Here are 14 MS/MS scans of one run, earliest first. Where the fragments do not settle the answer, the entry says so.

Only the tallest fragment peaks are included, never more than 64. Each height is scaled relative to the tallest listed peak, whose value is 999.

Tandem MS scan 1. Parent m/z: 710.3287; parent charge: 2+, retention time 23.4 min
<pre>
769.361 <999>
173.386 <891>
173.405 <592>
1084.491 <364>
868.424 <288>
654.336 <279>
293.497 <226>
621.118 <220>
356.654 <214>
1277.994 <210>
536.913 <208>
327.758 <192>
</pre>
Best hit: FSTSEVN(deam)NVEHR [good]
Modifications: deamidation on N7
Explained intensity: 41%
Organism: Ferrimicrobium acidiphilum
Fragment ions: {"y5": 654.34, "y6": 769.36, "y7": 868.42, "y9": 1084.49}

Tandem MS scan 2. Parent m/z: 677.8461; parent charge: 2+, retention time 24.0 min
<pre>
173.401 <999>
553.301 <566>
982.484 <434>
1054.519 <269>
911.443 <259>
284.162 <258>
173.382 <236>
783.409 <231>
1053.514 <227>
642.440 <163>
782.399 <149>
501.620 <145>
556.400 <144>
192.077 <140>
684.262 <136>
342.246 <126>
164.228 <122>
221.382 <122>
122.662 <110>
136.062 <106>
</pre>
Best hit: TSLAATYNDIASK [good]
Modifications: none
Explained intensity: 29%
Organism: Ferrimicrobium acidiphilum
Fragment ions: {"b3-H2O": 284.16, "y8": 911.44, "y9": 982.48, "y10": 1053.51, "y10 iso1": 1054.52}

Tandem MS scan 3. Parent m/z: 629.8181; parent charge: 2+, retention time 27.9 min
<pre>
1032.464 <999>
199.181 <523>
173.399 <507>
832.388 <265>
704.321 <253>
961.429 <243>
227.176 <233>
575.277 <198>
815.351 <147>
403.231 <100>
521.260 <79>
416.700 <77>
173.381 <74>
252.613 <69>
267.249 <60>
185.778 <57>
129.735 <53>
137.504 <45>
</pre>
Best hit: LLAEQQ(deam)GDLDR [firm]
Modifications: deamidation on Q6
Explained intensity: 76%
Organism: Ferrimicrobium acidiphilum
Fragment ions: {"a2": 199.18, "b2": 227.18, "y3": 403.23, "y7^2+": 416.70, "y5": 575.28, "y6": 704.32, "y7-NH3": 815.35, "y7": 832.39, "y8": 961.43, "y9": 1032.46}

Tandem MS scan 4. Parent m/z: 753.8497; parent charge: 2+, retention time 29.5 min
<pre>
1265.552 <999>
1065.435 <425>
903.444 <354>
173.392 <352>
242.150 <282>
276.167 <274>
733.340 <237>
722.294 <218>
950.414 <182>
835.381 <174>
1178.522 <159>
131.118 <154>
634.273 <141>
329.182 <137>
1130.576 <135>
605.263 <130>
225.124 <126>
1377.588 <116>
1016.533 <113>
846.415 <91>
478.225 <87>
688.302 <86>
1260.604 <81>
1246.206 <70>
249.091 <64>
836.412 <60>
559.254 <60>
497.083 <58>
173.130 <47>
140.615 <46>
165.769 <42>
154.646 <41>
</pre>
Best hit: IQSIDDLDESDTR [firm]
Modifications: none
Explained intensity: 57%
Organism: Ferrimicrobium acidiphilum
Fragment ions: {"b2-NH3": 225.12, "b2": 242.15, "y2": 276.17, "b3": 329.18, "y4": 478.23, "y12-H2O^2+": 688.30, "y6": 722.29, "y7": 835.38, "y8": 950.41, "y9": 1065.44, "y10": 1178.52, "y11": 1265.55}

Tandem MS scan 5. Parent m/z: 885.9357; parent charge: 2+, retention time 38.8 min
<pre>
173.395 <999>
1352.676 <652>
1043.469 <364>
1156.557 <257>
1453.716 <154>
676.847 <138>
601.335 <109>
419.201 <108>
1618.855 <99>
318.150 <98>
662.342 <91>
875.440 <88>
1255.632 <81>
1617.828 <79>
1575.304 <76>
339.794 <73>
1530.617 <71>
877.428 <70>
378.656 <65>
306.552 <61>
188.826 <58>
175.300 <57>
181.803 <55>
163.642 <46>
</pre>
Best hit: LGM(ox)TPVIYW(diox)GSEELK [tentative]
Fragment ions: {"b3": 318.15, "b4": 419.20, "y6": 662.34, "y11^2+": 676.85, "p-NH3^2+": 877.43, "y8": 1043.47, "y9": 1156.56, "y10": 1255.63, "y11": 1352.68, "y12": 1453.72}

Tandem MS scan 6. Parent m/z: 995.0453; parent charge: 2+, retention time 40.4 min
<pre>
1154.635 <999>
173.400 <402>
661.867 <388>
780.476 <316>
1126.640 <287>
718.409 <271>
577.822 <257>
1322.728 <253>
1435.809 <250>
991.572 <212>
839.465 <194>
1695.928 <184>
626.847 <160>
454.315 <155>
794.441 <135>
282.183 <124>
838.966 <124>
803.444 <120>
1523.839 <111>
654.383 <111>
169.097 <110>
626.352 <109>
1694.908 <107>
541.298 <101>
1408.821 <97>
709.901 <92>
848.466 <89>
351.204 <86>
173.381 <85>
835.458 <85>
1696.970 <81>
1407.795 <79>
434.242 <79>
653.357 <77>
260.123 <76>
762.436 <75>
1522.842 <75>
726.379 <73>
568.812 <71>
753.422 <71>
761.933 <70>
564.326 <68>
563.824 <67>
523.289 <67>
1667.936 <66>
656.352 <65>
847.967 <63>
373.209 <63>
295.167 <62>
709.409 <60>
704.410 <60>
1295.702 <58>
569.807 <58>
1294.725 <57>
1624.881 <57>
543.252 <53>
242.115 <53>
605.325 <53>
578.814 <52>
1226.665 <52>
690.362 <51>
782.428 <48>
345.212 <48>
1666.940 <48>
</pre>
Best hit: LIARPAGTPNYPALSTAIY [firm]
Modifications: none
Explained intensity: 67%
Organism: Ferrimicrobium acidiphilum
Fragment ions: {"int PA": 169.10, "int STA-H2O": 242.12, "int STA": 260.12, "int PAL": 282.18, "y2": 295.17, "int ALST": 373.21, "b4": 454.32, "int PALSTA": 541.30, "b11-H2O^2+": 568.81, "b11^2+": 577.82, "b12^2+": 626.35, "b12^2+ iso1": 626.85, "b13-NH3^2+": 653.36, "b13^2+": 661.87, "b14-H2O^2+": 709.41, "b14-NH3^2+": 709.90, "b14^2+": 718.41, "b8": 780.48, "b16-H2O^2+": 803.44, "y8": 835.46, "b17-H2O^2+": 838.97, "b17-H2O^2+ iso1": 839.47, "b17^2+": 847.97, "b17^2+ iso1": 848.47, "b10": 991.57, "a11": 1126.64, "b11": 1154.64, "a13": 1294.73, "b13": 1322.73, "b14": 1435.81, "b15": 1522.84, "b15 iso1": 1523.84}

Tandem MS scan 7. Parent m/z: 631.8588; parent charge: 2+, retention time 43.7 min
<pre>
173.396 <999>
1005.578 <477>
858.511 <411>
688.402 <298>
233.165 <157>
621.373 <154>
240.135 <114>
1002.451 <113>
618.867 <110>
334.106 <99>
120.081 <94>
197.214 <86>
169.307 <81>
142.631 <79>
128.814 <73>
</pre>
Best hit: ASVFGITLAEVR [good]
Modifications: none
Explained intensity: 42%
Organism: Ferrimicrobium acidiphilum
Fragment ions: {"immonium F": 120.08, "b3-H2O": 240.14, "y6": 688.40, "y8": 858.51, "y9": 1005.58}

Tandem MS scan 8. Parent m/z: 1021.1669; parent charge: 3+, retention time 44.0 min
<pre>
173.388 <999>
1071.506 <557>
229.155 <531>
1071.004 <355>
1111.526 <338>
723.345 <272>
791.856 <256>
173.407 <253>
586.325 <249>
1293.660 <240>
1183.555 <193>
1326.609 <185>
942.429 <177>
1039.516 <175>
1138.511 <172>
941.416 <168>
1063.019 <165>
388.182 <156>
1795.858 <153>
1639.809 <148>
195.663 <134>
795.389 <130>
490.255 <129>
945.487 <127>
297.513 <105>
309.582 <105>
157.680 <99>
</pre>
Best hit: STQAVVLGYPEGGPLTYGSAGIM(ox)AGFDATGR selected as M+2 [tentative]
Fragment ions: {"b4": 388.18, "b6": 586.33, "y7": 723.35, "y9": 941.42, "y22^2+": 1071.00, "y22^2+ iso1": 1071.51, "y11": 1111.53, "y14": 1326.61, "y17-CH4SO": 1639.81}

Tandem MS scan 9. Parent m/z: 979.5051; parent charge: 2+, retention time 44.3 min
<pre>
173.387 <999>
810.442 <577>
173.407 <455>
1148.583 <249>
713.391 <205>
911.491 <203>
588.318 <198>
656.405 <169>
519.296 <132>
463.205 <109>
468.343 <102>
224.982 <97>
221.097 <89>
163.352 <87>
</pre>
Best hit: FSGFGNPVQITPPPINSVS [tentative]
Fragment ions: {"int PPPIN": 519.30, "y7": 713.39, "y8": 810.44, "y9": 911.49, "b11": 1148.58}

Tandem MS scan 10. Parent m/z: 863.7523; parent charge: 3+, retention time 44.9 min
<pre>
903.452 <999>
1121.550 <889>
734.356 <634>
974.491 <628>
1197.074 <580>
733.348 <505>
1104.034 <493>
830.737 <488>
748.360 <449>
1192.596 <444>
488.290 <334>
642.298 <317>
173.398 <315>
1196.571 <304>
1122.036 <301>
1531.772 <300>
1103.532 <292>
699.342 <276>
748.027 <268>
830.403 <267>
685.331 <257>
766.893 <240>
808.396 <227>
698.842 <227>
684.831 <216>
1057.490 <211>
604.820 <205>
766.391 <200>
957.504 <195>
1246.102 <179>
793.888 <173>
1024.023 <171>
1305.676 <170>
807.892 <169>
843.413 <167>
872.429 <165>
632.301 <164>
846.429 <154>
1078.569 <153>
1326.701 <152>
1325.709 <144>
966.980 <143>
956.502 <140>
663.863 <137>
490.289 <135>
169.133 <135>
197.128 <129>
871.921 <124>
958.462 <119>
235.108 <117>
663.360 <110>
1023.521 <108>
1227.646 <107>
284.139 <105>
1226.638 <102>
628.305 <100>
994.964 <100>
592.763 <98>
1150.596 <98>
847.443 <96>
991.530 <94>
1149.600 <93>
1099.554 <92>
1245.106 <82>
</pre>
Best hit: VPWC(cam)IYTHPEIAFAGLTEEQAR selected as M+1 [good]
Modifications: carbamidomethylation on C4
Explained intensity: 68%
Organism: Ferrimicrobium acidiphilum
Fragment ions: {"a2": 169.13, "b2": 197.13, "int PW": 284.14, "y5": 632.30, "b10^2+": 642.30, "b11^2+": 698.84, "b11^2+ iso1": 699.34, "y6": 733.35, "b12^2+": 734.36, "y14^2+": 766.39, "y14^2+ iso1": 766.89, "b13^2+": 807.89, "b13^2+ iso1": 808.40, "y21^3+": 830.40, "y21^3+ iso1": 830.74, "b14^2+": 843.41, "y7": 846.43, "b15^2+": 871.92, "b15^2+ iso1": 872.43, "y8": 903.45, "y17-NH3^2+": 958.46, "y17^2+": 966.98, "y9": 974.49, "y18^2+": 1023.52, "y18^2+ iso1": 1024.02, "b8": 1057.49, "y19^2+": 1103.53, "y19^2+ iso1": 1104.03, "y10": 1121.55, "y11": 1192.60, "y20^2+": 1196.57, "y20^2+ iso1": 1197.07, "y21^2+": 1245.11, "y12": 1305.68, "y14": 1531.77}

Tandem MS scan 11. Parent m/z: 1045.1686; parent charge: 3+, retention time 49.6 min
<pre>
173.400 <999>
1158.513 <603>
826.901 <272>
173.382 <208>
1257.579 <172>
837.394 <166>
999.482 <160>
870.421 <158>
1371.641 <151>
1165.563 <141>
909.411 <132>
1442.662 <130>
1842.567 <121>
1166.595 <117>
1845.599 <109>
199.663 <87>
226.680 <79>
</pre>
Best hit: MDSYQLVSQLVESPLANVC(cam)DTNYTSVAK selected as M+1 [good]
Modifications: carbamidomethylation on C19
Explained intensity: 47%
Organism: Ferrimicrobium acidiphilum
Fragment ions: {"y15^2+": 826.90, "b7": 837.39, "y16^2+": 870.42, "y10": 1158.51, "b10": 1165.56, "y11": 1257.58, "y12": 1371.64, "y13": 1442.66}

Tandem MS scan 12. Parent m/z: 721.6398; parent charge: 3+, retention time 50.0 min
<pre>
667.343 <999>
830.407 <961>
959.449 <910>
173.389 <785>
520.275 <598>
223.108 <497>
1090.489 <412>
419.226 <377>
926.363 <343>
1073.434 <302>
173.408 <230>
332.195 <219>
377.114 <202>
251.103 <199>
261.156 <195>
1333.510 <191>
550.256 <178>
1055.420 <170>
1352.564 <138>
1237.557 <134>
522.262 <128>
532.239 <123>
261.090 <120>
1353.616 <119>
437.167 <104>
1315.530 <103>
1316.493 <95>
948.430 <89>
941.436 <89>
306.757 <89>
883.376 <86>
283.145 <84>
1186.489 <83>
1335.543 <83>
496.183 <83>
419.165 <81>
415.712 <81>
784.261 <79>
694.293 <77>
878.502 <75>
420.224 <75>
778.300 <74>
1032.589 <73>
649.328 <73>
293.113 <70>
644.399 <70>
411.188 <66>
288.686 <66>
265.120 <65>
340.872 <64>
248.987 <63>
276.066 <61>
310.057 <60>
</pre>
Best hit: SYEGLTC(cam)DFMEYFTSAGGK [firm]
Modifications: carbamidomethylation on C7
Explained intensity: 71%
Organism: Ferrimicrobium acidiphilum
Fragment ions: {"a2": 223.11, "b2": 251.10, "int ME": 261.09, "y3": 261.16, "int YE-CO": 265.12, "int C(cam)D": 276.07, "int YE": 293.11, "y4": 332.20, "int TC(cam)D": 377.11, "y5": 419.23, "b4": 437.17, "y6": 520.28, "b5-H2O": 532.24, "b5": 550.26, "y7-H2O": 649.33, "y7": 667.34, "y8": 830.41, "y16-H2O^2+": 883.38, "b8": 926.36, "y9-H2O": 941.44, "y9": 959.45, "b9-H2O": 1055.42, "b9": 1073.43, "y10": 1090.49, "y11": 1237.56, "b11": 1333.51}

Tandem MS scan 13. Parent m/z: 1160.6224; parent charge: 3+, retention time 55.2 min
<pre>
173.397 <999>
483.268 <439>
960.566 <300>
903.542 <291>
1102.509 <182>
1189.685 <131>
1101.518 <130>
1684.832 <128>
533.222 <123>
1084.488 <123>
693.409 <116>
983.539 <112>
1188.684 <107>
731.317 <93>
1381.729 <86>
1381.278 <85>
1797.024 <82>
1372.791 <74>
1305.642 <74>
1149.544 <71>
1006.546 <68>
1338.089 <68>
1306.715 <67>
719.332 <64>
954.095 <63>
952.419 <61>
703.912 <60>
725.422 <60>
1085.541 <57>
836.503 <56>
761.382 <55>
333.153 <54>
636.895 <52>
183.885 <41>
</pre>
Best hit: GDFQIGTPEGVPLGSDIPVNLAIN(deam)LGPLPLPPGGR selected as M+1 [speculative]; or GDFQ(deam)IGTPEGVPLGSDIPVNLAIN(deam)LGPLPLPPGGR [speculative]; or GDFQIGTPEGVPLGSDIPVN(deam)LAIN(deam)LGPLPLPPGGR [speculative]
Fragment ions (top candidate): {"y5": 483.27, "y7": 693.41, "b7": 719.33, "y9": 903.54, "y10": 960.57, "b11-NH3": 1084.49, "b11": 1101.52, "y12": 1188.68, "y24^2+": 1189.69, "y14": 1372.79}

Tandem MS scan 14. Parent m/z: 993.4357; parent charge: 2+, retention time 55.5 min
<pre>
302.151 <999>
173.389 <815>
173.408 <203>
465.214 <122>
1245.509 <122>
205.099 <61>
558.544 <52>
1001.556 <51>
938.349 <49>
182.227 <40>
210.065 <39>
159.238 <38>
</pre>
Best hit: SDVAM(ox)YDSAFAALYYPW [good]
Modifications: oxidation on M5
Explained intensity: 52%
Organism: Ferrimicrobium acidiphilum
Fragment ions: {"y1": 205.10, "y2": 302.15, "y3": 465.21, "b9-H2O": 938.35, "b12": 1245.51}

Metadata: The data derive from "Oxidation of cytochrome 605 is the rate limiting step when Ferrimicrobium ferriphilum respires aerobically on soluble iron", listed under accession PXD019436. Source species: Ferrimicrobium acidiphilum DSM 19497. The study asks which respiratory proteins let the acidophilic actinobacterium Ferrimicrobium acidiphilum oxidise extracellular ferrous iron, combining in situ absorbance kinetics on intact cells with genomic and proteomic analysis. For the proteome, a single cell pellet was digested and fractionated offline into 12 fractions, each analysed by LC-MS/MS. Sample conditions: run type: fraction series; strain: DSM 19497; material: cells; fraction: basic reverse phase fraction 02. Protease for the digest: trypsin. The instrument in this experiment was Orbitrap Fusion; ions were fragmented by HCD.